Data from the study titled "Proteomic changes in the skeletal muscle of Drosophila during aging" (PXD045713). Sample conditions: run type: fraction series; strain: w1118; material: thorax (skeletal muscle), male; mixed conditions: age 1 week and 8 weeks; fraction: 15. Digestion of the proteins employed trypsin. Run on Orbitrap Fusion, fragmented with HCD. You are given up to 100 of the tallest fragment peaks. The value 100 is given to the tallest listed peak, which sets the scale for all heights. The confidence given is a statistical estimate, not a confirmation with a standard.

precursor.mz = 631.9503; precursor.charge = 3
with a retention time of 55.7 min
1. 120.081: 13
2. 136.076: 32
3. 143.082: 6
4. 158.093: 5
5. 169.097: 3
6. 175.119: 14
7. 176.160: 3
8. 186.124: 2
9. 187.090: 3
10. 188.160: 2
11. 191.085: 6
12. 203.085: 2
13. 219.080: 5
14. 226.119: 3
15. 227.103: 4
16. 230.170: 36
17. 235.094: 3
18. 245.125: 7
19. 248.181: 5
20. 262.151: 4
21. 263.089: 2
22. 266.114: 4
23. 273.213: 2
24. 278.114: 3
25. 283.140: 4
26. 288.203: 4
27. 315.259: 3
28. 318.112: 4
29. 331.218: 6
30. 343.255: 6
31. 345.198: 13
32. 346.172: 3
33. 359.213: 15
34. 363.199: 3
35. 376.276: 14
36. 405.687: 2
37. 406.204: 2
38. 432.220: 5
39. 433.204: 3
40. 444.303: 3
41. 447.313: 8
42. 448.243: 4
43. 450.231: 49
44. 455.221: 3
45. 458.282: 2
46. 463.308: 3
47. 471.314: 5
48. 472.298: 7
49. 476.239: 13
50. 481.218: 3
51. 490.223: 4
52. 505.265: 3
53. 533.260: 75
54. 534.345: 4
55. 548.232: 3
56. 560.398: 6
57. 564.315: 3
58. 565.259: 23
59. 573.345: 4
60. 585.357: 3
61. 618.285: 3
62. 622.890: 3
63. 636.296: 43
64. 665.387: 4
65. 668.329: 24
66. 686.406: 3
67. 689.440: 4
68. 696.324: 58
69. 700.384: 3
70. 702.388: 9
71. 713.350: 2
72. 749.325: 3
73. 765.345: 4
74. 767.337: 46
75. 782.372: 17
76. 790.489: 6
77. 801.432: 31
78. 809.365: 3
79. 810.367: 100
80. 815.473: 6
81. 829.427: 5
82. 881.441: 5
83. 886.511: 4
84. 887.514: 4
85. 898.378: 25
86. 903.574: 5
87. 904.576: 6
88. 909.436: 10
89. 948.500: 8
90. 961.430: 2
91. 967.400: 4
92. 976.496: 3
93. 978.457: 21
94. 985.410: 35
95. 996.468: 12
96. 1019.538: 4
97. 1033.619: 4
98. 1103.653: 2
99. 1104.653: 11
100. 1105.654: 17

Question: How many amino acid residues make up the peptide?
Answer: Number of residues: 15.

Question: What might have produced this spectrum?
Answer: [TMT6plex]-DMGYNVSMMADSTSR (0.99)

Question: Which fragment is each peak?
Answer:
175.119,y1
262.151,y2
363.199,y3
450.231,y4
565.259,y5
636.296,y6
767.337,y7
898.378,y8
985.410,y9
345.198,b1
476.239,b2
533.260,b3
696.324,b4
810.367,b5
909.436,b6
996.468,b7
158.093,y1-NH3
245.125,y2-NH3
346.172,y3-NH3
432.220,y4-H2O
433.204,y4-NH3
548.232,y5-NH3
618.285,y6-H2O
749.325,y7-H2O
967.400,y9-H2O
978.457,b7-H2O
448.243,a2
505.265,a3
668.329,a4
782.372,a5
881.441,a6
191.085,internal-SM-CO
203.085,internal-MA
219.080,internal-SM
235.094,internal-MM-CO
263.089,internal-MM
278.114,internal-YN
318.112,internal-MAD
136.076,imm. Y
230.170,whole tag

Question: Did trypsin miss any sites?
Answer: No.

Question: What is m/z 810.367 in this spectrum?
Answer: The annotation at m/z 810.367 is b5, which stands for the first 5 residues (DMGYN), charge 1+.

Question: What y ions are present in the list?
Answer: y1, y2, y3, y4, y5, y6, y7, y8 and y9.